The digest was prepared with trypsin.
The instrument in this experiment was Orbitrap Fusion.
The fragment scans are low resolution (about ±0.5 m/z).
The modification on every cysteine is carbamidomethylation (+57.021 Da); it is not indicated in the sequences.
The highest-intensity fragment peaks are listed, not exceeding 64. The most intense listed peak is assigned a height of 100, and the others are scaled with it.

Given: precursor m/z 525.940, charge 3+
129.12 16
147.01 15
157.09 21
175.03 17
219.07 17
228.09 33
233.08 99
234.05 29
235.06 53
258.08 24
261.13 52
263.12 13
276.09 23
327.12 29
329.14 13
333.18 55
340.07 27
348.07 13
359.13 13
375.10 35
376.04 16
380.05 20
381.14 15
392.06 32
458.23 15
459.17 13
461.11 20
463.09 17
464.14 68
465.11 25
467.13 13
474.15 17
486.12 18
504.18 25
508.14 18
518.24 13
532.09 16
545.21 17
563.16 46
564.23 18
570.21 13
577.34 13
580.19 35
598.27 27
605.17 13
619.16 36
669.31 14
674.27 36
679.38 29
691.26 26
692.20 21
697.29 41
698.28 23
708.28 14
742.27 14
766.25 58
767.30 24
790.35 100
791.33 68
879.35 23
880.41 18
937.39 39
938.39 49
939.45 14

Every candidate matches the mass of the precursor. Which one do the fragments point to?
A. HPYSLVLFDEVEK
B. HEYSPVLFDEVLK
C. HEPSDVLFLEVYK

Option: A; peptide: HPYSLVLFDEVEK. The number of matched b and y ions is 10 for A, 4 for B and 4 for C.

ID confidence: almost certain, 99%
Marked peaks:
147.01,y1
276.09,y2
375.10,y3
504.18,y4
619.16,y5
766.25,y6
879.35,y7
235.06,b2
598.27,b5
697.29,b6
258.08,y2-H2O
380.05,b3-H2O
467.13,b4-H2O
580.19,b5-H2O
340.07,b6-H2O^2+
570.21,a5
698.28,b6 13C
767.30,y6 13C